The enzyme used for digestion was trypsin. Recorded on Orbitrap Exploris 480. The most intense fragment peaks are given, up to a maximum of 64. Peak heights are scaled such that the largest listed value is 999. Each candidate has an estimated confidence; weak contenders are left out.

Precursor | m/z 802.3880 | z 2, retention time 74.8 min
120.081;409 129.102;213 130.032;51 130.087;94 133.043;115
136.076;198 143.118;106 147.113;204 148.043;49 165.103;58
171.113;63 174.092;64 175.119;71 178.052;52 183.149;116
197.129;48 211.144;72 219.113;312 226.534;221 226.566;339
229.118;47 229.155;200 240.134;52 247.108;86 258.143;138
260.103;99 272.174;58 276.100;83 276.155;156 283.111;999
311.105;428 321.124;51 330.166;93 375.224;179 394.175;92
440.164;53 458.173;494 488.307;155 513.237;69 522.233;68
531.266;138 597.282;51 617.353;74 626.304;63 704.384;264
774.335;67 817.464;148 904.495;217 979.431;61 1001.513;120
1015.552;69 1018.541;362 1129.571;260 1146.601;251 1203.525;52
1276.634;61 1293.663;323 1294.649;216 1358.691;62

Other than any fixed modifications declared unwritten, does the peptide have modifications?
Yes, it bears oxidation on M1.

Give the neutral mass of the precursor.
Applying (m/z − 1.00728) × 2 yields 1602.761 Da.

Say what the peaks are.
[(147.113, "y1"), (276.155, "y2"), (375.224, "y3"), (488.307, "y4"), (617.353, "y5"), (704.384, "y6"), (817.464, "y7"), (904.495, "y8"), (1018.541, "y9"), (1146.601, "y10"), (1293.663, "y11"), (311.105, "b2"), (458.173, "b3"), (129.102, "y1-H2O"), (130.087, "y1-NH3"), (258.143, "y2-H2O"), (1001.513, "y9-NH3"), (1129.571, "y10-NH3"), (1276.634, "y11-NH3"), (247.108, "b2-CH4SO"), (394.175, "b3-CH4SO"), (440.164, "b3-H2O"), (522.233, "b4-CH4SO"), (283.111, "a2"), (229.118, "VE internal"), (330.166, "ISE internal"), (120.081, "F immonium"), (136.076, "Y immonium")]

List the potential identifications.
M[Oxidation]YFQNSISELVEK, near certain, 99%

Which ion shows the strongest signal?
m/z 283.111: a2, the first 2 residues (MY), charge 1+, minus CO.

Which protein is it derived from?
ABC transporter permease (CBS1_04830, A0ABX5QRX3), residues 157 to 169.